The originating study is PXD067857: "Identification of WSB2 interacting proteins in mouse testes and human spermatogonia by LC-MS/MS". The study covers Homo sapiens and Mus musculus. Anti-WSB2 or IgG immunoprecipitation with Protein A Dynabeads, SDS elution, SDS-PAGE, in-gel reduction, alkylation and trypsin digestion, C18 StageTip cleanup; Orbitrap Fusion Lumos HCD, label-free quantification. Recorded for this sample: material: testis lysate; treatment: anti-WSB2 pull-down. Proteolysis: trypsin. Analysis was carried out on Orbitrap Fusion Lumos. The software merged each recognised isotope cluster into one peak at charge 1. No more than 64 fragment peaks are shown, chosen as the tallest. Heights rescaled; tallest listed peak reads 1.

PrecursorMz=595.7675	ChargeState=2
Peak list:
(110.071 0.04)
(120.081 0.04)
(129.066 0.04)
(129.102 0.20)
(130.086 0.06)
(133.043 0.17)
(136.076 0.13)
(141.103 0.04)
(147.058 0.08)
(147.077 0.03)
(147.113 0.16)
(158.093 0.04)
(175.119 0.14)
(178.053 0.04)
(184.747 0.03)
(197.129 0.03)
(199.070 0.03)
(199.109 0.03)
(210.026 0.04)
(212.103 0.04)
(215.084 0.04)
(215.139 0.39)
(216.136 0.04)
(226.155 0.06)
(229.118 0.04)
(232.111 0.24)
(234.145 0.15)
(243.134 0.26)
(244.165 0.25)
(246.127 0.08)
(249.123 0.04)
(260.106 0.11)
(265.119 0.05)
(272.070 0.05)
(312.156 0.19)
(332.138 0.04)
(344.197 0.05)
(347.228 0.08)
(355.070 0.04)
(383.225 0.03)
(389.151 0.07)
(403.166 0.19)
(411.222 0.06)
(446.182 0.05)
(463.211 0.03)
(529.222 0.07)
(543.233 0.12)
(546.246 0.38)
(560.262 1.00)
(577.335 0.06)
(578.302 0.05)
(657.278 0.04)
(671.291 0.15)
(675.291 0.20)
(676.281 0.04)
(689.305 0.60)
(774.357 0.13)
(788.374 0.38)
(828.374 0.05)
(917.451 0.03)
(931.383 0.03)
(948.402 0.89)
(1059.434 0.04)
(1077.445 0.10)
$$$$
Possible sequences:
  LEC[Carbamidomethyl]VEPNC[Propionamide]R [75%]
Neutral mass: 1189.520 Da
Ions assigned: y(1)+ +R (175.12), y(3)+ +NC[Propionamide] (463.21), y(4)+ +P (560.26), y(5)+ +E (689.31), y(6)+ +V (788.37), y(7)+ +C[Carbamidomethyl] (948.40), y(8)+ +E (1077.45), b(2)+ +LE (243.13), b(3)+ +C[Carbamidomethyl] (403.17), y(1)-NH3+ (158.09), y(2)-NH3+ (332.14), y(3)-NH3+ (446.18), y(4)-NH3+ (543.23), y(5)-H2O+ (671.29), y(7)-NH3+ (931.38), y(8)-H2O+ (1059.43), a(2)+ (215.14), PN internal (212.10), VE internal (229.12), C[Carbamidomethyl]V-CO internal (232.11), C[Carbamidomethyl]V internal (260.11), EC[Carbamidomethyl]V internal (389.15), C(cam) immonium (133.04)